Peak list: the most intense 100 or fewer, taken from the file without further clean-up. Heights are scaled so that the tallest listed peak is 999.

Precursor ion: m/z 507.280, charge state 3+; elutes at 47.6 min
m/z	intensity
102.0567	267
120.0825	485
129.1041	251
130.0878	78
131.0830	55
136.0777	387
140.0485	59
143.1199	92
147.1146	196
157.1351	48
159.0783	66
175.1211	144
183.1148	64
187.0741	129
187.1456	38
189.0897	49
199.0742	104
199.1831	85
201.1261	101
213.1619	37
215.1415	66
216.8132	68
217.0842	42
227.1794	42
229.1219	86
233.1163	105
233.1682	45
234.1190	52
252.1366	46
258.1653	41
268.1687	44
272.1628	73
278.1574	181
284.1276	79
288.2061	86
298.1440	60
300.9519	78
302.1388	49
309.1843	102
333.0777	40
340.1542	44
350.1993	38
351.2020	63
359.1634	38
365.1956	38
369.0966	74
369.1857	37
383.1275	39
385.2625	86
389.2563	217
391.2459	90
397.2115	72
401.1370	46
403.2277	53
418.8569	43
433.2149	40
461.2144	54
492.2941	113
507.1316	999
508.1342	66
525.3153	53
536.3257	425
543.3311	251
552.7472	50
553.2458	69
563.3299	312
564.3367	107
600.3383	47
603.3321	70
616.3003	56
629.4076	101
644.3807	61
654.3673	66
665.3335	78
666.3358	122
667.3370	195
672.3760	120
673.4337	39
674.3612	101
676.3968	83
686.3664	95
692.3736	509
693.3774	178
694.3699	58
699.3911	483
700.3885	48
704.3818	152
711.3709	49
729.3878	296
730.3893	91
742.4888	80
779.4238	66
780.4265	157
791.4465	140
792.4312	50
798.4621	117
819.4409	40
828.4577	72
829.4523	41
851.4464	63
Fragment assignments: 147.11 y1 | 278.16 y2 | 391.25 y3 | 492.29 y4 | 563.33 y5 | 692.37 y6 | 791.45 y7 | 272.16 b5++ | 600.34 b6 | 729.39 b7 | 365.20 b7++ | 828.46 b8 | 129.10 y1-H2O | 130.09 y1-NH3 | 674.36 y6-H2O | 525.32 b5-H2O | 711.37 b7-H2O | 284.13 internal DSV-H2O | 302.14 internal DSV | 359.16 internal DSVG | 102.06 Imm-E | 564.34 y5 isotope | 693.38 y6 isotope | 730.39 b7 isotope
What it could be:
- LKDSVGEVEATLMK (confidence 99%)
Share of listed intensity explained: 29%
Source protein: Endonuclease III (nth, A0AAW9K0V4)
Position in protein: 154-167
Taxon: Carnobacterium maltaromaticum
Neutral mass: 1518.818 Da
Another precursor seems to contribute: IRDAFTFEGTPIR/3 at m/z 508.28, with 175.12 y1 | 288.21 y2 | 385.26 y3 | 543.33 y5 | 603.33 b5 | 672.38 y6 | 704.38 b6 | 819.44 y7 | 851.45 b7

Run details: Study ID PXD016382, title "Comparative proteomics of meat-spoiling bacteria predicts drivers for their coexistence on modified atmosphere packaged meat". Conditions of this sample: material: bacterial cells; medium: meat simulation medium; time: exponential growth phase. Protein cleavage by trypsin. Measured on Q Exactive HF-X (HCD).